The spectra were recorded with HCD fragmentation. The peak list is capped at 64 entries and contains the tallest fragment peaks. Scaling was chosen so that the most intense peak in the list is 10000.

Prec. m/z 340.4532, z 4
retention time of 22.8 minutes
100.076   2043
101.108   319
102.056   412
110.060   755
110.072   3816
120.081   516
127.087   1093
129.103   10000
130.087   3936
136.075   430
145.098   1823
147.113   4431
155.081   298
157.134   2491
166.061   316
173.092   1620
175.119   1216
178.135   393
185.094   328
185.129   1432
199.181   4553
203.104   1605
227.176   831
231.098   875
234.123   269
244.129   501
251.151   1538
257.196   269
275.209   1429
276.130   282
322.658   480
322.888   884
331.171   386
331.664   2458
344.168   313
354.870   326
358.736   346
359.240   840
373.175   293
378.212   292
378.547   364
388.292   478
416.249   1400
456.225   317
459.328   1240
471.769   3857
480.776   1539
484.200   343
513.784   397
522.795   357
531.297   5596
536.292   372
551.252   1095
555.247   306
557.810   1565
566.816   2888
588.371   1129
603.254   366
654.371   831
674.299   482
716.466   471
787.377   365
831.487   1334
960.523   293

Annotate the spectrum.
y1 (147.11); y2 (275.21); y3 (388.29); y4 (459.33); y5 (588.37); y6 (716.47); y6++ (358.74); y7 (831.49); y7++ (416.25); y8++ (480.78); y9++ (531.30); y10++ (566.82); y10+++ (378.21); b2 (227.18); y1-H2O (129.10); y1-NH3 (130.09); y2-H2O (257.20); y8-H2O++ (471.77); y10-H2O++ (557.81); a2 (199.18); internal-AT-CO (145.10); internal-AT-H2O (155.08); internal-LA-CO (157.13); internal-AT (173.09); internal-LA (185.13); internal-TE-CO (203.10); internal-TE (231.10); internal-DK (244.13); internal-EDK (373.18); imm. K (101.11); imm. E (102.06); y10+++ M+1 (378.55)

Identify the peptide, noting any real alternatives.
LLATEDKEALKK
Match probability: 0.99

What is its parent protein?
Poly [ADP-ribose] polymerase 1 (PARP1, P09874), residues 186 to 197.